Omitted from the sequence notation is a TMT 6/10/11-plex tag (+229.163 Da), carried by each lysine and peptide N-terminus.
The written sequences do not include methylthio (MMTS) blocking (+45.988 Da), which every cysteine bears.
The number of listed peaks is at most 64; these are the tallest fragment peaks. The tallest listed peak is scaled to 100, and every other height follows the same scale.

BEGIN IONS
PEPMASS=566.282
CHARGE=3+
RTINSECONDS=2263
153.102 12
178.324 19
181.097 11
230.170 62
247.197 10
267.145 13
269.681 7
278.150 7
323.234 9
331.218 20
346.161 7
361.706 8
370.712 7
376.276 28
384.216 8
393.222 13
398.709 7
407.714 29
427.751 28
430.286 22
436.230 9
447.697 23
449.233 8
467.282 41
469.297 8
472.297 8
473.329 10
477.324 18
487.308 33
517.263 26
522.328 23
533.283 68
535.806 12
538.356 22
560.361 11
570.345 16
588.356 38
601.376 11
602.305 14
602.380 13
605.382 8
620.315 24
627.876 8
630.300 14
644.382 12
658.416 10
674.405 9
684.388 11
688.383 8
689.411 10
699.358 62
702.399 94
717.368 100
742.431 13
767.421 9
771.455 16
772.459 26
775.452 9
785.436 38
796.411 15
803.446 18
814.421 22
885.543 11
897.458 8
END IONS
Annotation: 436.230 [y4], 533.283 [y5], 267.145 [y5^2+], 620.315 [y6], 717.368 [y7], 814.421 [y8], 407.714 [y8^2+], 331.218 [b1], 430.286 [b2], 487.308 [b3], 588.356 [b4], 702.399 [b5], 602.305 [y6-H2O], 699.358 [y7-H2O], 796.411 [y8-H2O], 398.709 [y8-H2O^2+], 897.458 [y9-H3PO4], 449.233 [y9-H3PO4^2+], 469.297 [b3-H2O], 570.345 [b4-H2O], 684.388 [b5-H2O], 785.436 [b6-H3PO4], 560.361 [a4], 674.405 [a5], 230.170 [cleaved tag]
Suggested sequence: TVGTNT(+79.97)PPSPGFGR [80%] / TVGTNTPPS(+79.97)PGFGR [20%]
The peaks do not settle the modification site.
Organism: Mus musculus
Measured neutral mass: 1695.824 Da

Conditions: This one is from Mus musculus. Sample details: strain: C57BL/6J; material: quadriceps muscle; extract: TiO2 phosphopeptide enrichment (acetyl-lysine flow-through); sex: male; mixed groups: young, aged, aged + Corylin, pooled reference. Protease for the digest: trypsin. MS used: Orbitrap Fusion Lumos.